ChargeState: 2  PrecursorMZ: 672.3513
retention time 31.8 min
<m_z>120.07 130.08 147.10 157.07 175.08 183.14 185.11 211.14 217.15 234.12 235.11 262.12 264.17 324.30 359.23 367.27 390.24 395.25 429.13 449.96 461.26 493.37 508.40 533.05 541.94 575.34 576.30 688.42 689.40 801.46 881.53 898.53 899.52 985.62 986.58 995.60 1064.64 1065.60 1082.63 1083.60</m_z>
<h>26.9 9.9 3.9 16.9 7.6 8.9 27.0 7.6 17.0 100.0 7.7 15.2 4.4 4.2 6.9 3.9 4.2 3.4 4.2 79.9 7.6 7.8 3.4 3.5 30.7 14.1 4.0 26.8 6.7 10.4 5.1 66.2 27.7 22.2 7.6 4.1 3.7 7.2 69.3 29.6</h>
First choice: NFPSPILNANEK (secure)
PTMs: none
Elemental formula: C60H94N16O19
Calculated monoisotopic mass: 1342.6881 Da
Error: -0.1 ppm
Bond coverage: 9 of 11
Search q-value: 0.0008
Protein: Aldose 1-epimerase (Ccel_1431, B8I1I7)
Taxon: Ruminiclostridium cellulolyticum
Annotated peaks:
| m/z | ion |
|---|---|
| 120.07 | imm. F |
| 130.08 | y1-NH3 |
| 147.10 | y1 |
| 234.12 | a2 |
| 262.12 | b2 |
| 359.23 | b3 |
| 390.24 | y3 |
| 429.13 | b4-NH3 |
| 449.96 | y8++ |
| 461.26 | y4 |
| 493.37 | y9++ |
| 541.94 | y10++ |
| 575.34 | y5 |
| 576.30 | y5 M+1 |
| 688.42 | y6 |
| 689.40 | y6 M+1 |
| 801.46 | y7 |
| 881.53 | y8-NH3 |
| 898.53 | y8 |
| 899.52 | y8 M+1 |
| 985.62 | y9 |
| 986.58 | y9 M+1 |
| 1064.64 | y10-H2O |
| 1065.60 | y10-NH3 |
| 1082.63 | y10 |
| 1083.60 | y10 M+1 |

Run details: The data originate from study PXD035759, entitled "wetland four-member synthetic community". Experimental condition: organism: Ruminiclostridium cellulolyticum + Desulfovibrio vulgaris + Methanospirillum hungatei + Methanosaeta concilii; strain: H10 + Hildenborough + JF-1 + GP6; material: cells (quad-culture cell pellet); medium: modified VM medium with 10 g/L cellulose. The digestion used trypsin. Mass spectrometer: LTQ Orbitrap Elite. Fragmentation method: HCD. Low-resolution MS/MS; allow 0.5 m/z on fragment masses.